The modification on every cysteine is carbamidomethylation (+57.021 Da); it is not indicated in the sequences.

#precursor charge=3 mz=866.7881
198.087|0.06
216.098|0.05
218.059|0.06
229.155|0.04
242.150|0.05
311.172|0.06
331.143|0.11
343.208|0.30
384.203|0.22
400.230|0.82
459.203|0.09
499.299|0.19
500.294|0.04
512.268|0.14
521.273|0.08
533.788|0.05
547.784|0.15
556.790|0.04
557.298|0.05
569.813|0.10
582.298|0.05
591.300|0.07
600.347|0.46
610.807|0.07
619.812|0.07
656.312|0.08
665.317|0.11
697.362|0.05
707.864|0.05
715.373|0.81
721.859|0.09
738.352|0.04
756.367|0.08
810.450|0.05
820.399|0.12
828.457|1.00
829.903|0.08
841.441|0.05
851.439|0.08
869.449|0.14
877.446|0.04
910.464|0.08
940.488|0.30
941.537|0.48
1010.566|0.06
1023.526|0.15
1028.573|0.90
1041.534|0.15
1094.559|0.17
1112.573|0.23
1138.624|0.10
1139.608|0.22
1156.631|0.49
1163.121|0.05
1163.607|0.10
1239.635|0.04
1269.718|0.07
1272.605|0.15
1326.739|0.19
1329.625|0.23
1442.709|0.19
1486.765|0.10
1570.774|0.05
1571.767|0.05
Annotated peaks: 343.208 is y3 +PAR, 400.230 is y4 +G, 1028.573 is y10, 1156.631 is y11 +Q, 1269.718 is y12 +L, 1326.739 is y13 +G, 1486.765 is y14 +C, 384.203 is b3 +VFH, 582.298 is b5 +PT, 756.367 is b7 +SS, 869.449 is b8 +L, 940.488 is b9 +A, 1041.534 is b10 +T, 521.273 is b10²⁺, 1112.573 is b11 +A, 556.790 is b11²⁺, 1272.605 is b12 +C, 1329.625 is b13 +G, 665.317 is b13²⁺, 1442.709 is b14 +L, 721.859 is b14²⁺, 1570.774 is b15 +Q, 1010.566 is y10-H2O, 1138.624 is y11-H2O, 1139.608 is y11-NH3, 569.813 is y11-H2O²⁺, 738.352 is b7-H2O, 851.439 is b8-H2O, 1023.526 is b10-H2O, 512.268 is b10-H2O²⁺, 1094.559 is b11-H2O, 547.784 is b11-H2O²⁺, 656.312 is b13-H2O²⁺, 218.059 is internal-CG, 242.150 is internal-LQ, 331.143 is internal-CGL, 459.203 is internal-CGLQ, 1571.767 is b15 M+1
Candidates, best first:
  VFHPTSSLATACGLQTLIDVSGPAR (good, 95%)
Mods: only the fixed ones; Chemical formula: C113H184N32O36S; Theoretical neutral mass: 2597.3272 Da; Error: +5.9 ppm; Intensity explained: 61%; Bonds covered: 13 of 24; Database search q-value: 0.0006; Precursor neutral mass: 2597.342 Da

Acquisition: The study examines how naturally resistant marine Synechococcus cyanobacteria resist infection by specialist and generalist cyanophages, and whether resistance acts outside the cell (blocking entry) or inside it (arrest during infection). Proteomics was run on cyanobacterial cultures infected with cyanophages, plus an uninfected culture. Experimental condition: organism: Synechococcus; treatment: cyanophage infection. Enzymatic digestion was performed using trypsin. Acquisition details: instrument Q Exactive, fragmentation HCD.